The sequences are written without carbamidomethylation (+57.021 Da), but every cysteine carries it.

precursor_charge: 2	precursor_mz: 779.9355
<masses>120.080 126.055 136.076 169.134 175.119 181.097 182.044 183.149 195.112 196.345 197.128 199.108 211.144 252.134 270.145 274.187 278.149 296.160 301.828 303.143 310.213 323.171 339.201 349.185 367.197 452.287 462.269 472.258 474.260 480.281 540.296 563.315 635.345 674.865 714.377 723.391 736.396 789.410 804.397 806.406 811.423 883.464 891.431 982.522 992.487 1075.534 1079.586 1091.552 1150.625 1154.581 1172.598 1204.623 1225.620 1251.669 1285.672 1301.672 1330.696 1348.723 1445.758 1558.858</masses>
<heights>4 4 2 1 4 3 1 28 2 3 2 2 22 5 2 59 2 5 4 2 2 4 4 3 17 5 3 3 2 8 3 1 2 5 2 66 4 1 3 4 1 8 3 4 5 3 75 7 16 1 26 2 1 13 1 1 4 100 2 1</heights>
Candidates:
  IPPTAPVFTFVDVR | firm, 99%
Theoretical neutral mass: 1557.8555 Da
Error: +0.6 ppm
Share of listed intensity explained: 82%
Bond coverage: 10 of 13
Precursor neutral mass: 1557.856 Da
Assignments: 120.080 imm. F; 169.134 PV-CO internal; 175.119 y(1); 181.097 PT-H2O internal; 183.149 a(2); 195.112 PP internal; 197.128 PV internal; 199.108 PT internal; 211.144 b(2); 252.134 PTA-H2O internal; 270.145 PTA internal; 274.187 y(2); 278.149 PPT-H2O internal; 296.160 PPT internal; 367.197 PPTA internal; 452.287 a(5); 462.269 b(5)-H2O; 480.281 b(5); 540.296 y(9)^2+; 563.315 PPTAPV internal; 635.345 y(5); 674.865 y(12)^2+; 723.391 y(13)^2+; 736.396 y(6); 883.464 y(7); 1079.586 y(9); 1150.625 y(10); 1251.669 y(11); 1285.672 b(12); 1348.723 y(12); 1558.858 prec

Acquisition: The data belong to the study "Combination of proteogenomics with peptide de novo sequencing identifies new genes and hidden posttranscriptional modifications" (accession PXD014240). Taxonomy: Sordaria macrospora. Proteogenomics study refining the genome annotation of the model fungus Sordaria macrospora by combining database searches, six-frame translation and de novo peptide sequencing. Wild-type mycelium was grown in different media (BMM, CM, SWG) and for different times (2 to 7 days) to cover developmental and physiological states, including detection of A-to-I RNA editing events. Sample conditions: strain: R19027 (wild type); genotype: wild type; genome: PRJNA391581; material: mycelium; time: 7 days; medium: BMM liquid medium; method: trypsin digestion, pH 8. Cleaved with trypsin.